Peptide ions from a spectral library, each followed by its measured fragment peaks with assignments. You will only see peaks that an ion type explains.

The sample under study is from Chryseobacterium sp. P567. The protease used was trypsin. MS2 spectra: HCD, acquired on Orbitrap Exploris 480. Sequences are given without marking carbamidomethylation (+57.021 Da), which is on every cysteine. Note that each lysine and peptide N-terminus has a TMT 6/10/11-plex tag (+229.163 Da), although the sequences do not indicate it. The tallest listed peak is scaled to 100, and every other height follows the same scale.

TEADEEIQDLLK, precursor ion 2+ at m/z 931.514
230.170 100 intact tag
303.223 11 a1
331.217 14 b1
357.177 6 int. IQD
376.276 85 y1
432.265 11 a2
460.261 29 b2
489.358 28 y2
531.297 19 b3
602.443 70 y3
646.324 51 b4
717.471 23 y4
747.369 6 a5
775.364 19 b5
845.526 24 y5
904.408 53 b6
922.501 34 prec-H2O^2
958.609 15 y6
989.490 5 a7
1017.490 31 b7
1087.647 12 y7
1145.548 13 b8
1216.699 29 y8
1260.578 69 b9
1331.718 10 y9
1373.662 20 b10
1402.758 14 y10
1486.748 13 b11
1531.795 7 y11
Assignment confidence: near certain, 99%

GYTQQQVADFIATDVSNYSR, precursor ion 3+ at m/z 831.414
120.081 76 imm. F
175.119 20 y1
230.170 6 intact tag
235.107 8 int. DF-CO
257.124 23 int. QQ
262.150 11 y2
263.102 6 int. DF
286.139 14 int. VAD
334.139 7 int. ADF
414.198 7 int. QVAD
425.214 9 y3
450.255 28 b2
533.292 14 b3-H2O
539.257 13 y4
551.302 52 b3
626.289 32 y5
651.365 8 a4
661.350 7 b4-H2O
679.360 100 b4
725.357 64 y6
779.425 10 a5
807.418 66 b5
840.383 30 y7
907.483 10 a6
918.452 6 b6-NH3
935.477 75 b6
941.431 55 y8
994.459 11 y9-H2O
1012.468 100 y9
1034.545 19 b7
1105.583 9 b8
1125.552 34 y10
1220.610 42 b9
1272.620 16 y11
1367.678 11 b10
1387.648 17 y12
1458.685 19 y13
Assignment confidence: near certain, 99%